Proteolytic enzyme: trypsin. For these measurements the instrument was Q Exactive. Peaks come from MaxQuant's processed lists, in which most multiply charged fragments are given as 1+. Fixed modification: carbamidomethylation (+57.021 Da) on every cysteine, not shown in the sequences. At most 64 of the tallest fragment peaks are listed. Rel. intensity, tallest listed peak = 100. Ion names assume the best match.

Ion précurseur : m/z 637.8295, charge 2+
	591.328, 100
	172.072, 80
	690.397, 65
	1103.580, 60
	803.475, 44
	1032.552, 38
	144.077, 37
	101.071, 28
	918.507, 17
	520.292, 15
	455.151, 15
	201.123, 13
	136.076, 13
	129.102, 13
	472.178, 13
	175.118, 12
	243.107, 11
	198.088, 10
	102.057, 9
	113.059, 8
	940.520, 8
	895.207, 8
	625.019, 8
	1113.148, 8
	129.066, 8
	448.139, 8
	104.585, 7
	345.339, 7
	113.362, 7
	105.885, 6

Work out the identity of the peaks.
y1 = 175.118, y4 = 520.292, y5 = 591.328, y6 = 690.397, y7 = 803.475, y8 = 918.507, y9 = 1032.552, y10 = 1103.580, b1 = 172.072, b2 = 243.107, b4 = 472.178, b4-NH3 = 455.151, a1 = 144.077, Q immonium = 101.071

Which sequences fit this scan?
[Carbamyl]-QANDLVATLMR (85%); else something unlisted (15%)

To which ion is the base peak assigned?
The ion y5 accounts for m/z 591.328: the last 5 residues (ATLMR), charge 1+.